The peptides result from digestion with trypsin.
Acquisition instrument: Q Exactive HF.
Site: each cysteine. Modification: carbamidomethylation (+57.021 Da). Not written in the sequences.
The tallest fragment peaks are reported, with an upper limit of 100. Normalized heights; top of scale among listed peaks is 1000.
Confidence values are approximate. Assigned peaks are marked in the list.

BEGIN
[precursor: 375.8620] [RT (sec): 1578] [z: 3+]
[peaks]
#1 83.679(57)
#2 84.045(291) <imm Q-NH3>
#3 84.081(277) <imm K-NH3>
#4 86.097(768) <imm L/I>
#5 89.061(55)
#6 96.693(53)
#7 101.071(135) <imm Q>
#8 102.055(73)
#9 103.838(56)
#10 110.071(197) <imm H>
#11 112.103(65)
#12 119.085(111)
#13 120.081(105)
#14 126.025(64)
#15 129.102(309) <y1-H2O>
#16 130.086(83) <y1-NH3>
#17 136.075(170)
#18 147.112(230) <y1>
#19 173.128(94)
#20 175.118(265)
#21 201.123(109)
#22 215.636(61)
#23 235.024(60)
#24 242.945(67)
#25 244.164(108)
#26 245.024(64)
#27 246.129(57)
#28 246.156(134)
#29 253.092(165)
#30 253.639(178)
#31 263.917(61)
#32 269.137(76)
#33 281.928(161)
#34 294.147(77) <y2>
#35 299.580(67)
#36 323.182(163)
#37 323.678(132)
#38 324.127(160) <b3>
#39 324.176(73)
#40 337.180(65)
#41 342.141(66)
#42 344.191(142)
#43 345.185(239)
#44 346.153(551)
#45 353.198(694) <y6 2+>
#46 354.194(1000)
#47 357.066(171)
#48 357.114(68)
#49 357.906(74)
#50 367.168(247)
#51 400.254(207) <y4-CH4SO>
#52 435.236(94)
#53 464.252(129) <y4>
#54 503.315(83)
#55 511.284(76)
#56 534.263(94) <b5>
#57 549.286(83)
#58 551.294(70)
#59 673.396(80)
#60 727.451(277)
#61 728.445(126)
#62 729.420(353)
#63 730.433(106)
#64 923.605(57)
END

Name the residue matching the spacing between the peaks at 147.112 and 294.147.
The separation is 147.035, consistent with methionine (M) with oxidation at residue mass 147.035.

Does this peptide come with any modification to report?
Yep: oxidation on M9.

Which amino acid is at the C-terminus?
K (lysine).

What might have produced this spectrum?
1. ADHPIQGLM[+15.9949]K, probability 0.99

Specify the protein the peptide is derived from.
YtfJ (BATR1942_12485, A0ABN3ZEK2), residues 2 to 11.

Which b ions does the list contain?
b3 and b5.

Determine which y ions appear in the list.
y1, y2, y4 and y6.